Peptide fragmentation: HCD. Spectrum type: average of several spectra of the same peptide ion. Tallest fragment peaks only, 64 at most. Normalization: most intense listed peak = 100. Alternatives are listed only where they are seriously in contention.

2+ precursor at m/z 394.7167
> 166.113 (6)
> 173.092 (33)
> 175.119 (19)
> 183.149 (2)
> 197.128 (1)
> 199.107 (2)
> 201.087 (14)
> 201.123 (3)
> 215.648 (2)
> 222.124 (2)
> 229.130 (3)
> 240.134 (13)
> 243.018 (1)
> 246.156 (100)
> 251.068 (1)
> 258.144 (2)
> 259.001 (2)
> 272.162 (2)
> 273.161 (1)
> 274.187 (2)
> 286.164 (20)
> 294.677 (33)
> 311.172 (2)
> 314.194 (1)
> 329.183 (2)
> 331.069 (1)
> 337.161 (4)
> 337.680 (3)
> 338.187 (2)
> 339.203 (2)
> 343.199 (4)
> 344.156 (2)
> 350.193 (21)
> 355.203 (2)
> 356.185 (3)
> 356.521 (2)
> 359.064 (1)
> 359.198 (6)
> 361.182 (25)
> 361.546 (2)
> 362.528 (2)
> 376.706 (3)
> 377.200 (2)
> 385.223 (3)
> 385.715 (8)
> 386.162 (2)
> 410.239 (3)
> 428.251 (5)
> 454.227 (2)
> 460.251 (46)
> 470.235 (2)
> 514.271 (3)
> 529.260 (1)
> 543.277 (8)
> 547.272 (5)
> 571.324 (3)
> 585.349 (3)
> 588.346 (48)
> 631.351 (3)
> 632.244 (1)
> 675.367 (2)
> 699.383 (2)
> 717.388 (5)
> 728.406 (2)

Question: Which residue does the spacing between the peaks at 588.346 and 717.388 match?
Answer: A difference of 129.042 is observed; it matches glutamate (E), residue mass 129.043.

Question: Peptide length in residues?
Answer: A total of 7 residues.

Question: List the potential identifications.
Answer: AEKVDAR, 0.99

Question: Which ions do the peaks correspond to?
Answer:
| m/z | ion |
|---|---|
| 246.156 | y2 |
| 588.346 | y5 |
| 460.251 | y4 |
| 173.092 | a2 |
| 294.677 | y5 2+ |
| 361.182 | y3 |
| 350.193 | y6-H2O 2+ |
| 286.164 | y5-NH3 2+ |
| 175.119 | y1 |
| 201.087 | b2 |
| 240.134 | int EK-H2O |
| 543.277 | b5 |
| 385.715 | parent-H2O 2+ |
| 359.198 | y6 2+ |
| 428.251 | b4 |
| 717.388 | y6 |
| 343.199 | int KVD |
| 410.239 | b4-H2O |
| 229.130 | y2-NH3 |
| 571.324 | y5-NH3 |
| 329.183 | b3 |
| 258.144 | int EK |
| 699.383 | y6-H2O |
| 344.156 | y3-NH3 |
| 311.172 | b3-H2O |

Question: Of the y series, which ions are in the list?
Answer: y1, y2, y3, y4, y5 and y6.

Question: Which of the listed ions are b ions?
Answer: b2, b3, b4 and b5.

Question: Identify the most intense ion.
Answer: That's y2 at m/z 246.156, in other words the last 2 residues (AR), charge 1+.